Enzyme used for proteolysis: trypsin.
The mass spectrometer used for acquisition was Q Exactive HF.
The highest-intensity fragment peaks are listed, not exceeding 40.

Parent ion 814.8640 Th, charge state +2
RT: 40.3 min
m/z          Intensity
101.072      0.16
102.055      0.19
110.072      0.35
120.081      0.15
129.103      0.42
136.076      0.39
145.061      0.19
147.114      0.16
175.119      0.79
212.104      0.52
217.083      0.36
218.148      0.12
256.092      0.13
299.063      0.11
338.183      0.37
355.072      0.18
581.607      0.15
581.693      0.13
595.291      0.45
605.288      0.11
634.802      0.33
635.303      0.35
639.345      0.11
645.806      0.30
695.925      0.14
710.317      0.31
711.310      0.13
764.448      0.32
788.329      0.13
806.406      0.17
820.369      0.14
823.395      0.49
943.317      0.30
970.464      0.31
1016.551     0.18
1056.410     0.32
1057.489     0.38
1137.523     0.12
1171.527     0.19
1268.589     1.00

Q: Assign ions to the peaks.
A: 175.119 = y1+; 338.183 = y2+; 595.291 = y4+; 710.317 = y5+; 823.395 = y6+; 970.464 = y7+; 1057.489 = y8+; 1171.527 = y9+; 1268.589 = y10+; 634.802 = y10++; 145.061 = b2+; 256.092 = b3-H2O+; 788.329 = b8-H2O+; 212.104 = int. PN; 217.083 = int. SE; 101.072 = Q immonium; 102.055 = E immonium; 120.081 = F immonium; 136.076 = Y immonium; 635.303 = y10++ isotope

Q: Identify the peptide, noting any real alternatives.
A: GSESPNSFLDQEYR
P(correct): 99%

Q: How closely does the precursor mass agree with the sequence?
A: The m/z calculates to 814.8630, so the error is +1.2 ppm.